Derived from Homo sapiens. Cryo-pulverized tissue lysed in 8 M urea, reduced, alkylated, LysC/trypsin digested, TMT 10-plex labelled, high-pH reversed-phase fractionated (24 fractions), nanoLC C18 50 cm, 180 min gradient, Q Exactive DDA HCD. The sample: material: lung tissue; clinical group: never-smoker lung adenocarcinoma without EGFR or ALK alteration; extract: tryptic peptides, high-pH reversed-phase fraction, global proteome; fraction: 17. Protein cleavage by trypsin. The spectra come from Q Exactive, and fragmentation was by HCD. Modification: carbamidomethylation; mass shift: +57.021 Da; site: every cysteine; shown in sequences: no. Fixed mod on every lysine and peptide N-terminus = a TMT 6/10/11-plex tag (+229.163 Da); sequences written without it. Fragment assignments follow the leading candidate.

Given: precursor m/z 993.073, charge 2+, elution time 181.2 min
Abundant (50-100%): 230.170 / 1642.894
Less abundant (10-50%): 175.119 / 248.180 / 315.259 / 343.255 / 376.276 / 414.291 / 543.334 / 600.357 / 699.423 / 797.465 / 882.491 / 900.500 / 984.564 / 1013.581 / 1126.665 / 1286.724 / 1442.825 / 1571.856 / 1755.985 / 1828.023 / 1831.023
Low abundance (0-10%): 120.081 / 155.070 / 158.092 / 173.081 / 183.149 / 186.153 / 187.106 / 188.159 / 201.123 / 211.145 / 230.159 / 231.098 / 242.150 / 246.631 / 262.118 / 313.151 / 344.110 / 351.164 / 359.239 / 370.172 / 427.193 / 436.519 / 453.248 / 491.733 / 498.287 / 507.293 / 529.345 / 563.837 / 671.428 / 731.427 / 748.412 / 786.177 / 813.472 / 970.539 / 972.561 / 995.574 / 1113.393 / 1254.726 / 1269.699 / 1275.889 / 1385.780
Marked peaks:
y1-NH3+ 158.09
y1+ 175.12
internal SL 201.12
whole tag 230.17
internal LQ 242.15
a1+ 315.26
b1+ 343.26
y3+ 359.24
b2+ 414.29
y5+ 529.35
b3+ 543.33
b4+ 600.36
a5+ 671.43
b5+ 699.42
y7+ 731.43
b6+ 813.47
b7-H2O+ 882.49
b7+ 900.50
y9+ 972.56
parent-NH3++ 984.56
b8-H2O+ 995.57
b8+ 1013.58
b9+ 1126.67
b10+ 1254.73
y12-NH3+ 1269.70
y12+ 1286.72
b11+ 1385.78
y14+ 1442.83
y15+ 1571.86
y16+ 1642.89
Putative peptide: IAEGVNSLLQMAGLLAR (prob. 99%)
PTMs: only the fixed ones
Explained intensity: 71%
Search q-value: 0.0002
Protein match: Replication factor C subunit 2 (RFC2, P35250)
Location: 327-343
Taxon: Homo sapiens
Precursor neutral mass: 1984.131 Da
Stretches of unproven order: G13-L14, L15-A16